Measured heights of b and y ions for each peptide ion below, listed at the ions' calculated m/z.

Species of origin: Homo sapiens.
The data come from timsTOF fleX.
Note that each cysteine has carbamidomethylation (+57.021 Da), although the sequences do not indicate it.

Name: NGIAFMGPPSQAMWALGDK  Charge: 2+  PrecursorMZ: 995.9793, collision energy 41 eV
691.32	60	b7
891.44	100	y8
1019.50	27	y9
1100.52	55	b11
1106.53	32	y10

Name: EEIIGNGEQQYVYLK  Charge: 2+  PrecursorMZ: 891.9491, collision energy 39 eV
842.39	85	b8
941.51	24	y7
970.45	70	b9
1070.55	74	y8
1127.57	100	y9
1524.81	24	y13

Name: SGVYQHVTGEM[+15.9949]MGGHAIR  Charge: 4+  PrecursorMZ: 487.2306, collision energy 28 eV
588.27	60	y11^2
706.33	31	y13^2
888.42	33	y8
929.45	32	b9
1074.48	100	y10
1175.53	35	y11

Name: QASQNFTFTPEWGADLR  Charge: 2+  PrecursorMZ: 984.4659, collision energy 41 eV
717.37	100	y6
777.35	28	b7
924.42	56	b8
943.46	39	y8
1025.47	50	b9
1044.51	26	y9
1191.58	26	y10